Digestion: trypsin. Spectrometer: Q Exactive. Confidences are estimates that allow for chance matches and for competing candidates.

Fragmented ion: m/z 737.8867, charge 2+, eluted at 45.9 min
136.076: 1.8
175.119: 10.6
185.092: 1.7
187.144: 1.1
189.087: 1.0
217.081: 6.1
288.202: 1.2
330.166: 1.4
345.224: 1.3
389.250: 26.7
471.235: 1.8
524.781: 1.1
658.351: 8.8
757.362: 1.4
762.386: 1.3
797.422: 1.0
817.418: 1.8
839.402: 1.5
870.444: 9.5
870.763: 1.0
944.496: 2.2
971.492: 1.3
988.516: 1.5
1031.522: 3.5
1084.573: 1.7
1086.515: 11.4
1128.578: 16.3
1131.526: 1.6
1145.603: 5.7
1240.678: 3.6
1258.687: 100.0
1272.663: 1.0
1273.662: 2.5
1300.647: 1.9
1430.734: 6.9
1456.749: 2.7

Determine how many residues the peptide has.
It contains 13 residues.

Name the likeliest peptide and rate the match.
TDLPSFRPGDTLR [almost certain, 99%]

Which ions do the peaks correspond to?
175.119 y1, 288.202 y2, 389.250 y3, 658.351 y6, 524.781 y9²⁺, 1145.603 y10, 1258.687 y11, 217.081 b2, 330.166 b3, 817.418 b7, 971.492 b9, 1086.515 b10, 1300.647 b12, 797.422 y7-NH3, 944.496 y8-NH3, 1031.522 y9-NH3, 1128.578 y10-NH3, 1240.678 y11-H2O, 189.087 a2, 1272.663 a12, 185.092 PS internal

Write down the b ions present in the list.
b2, b3, b7, b9, b10 and b12.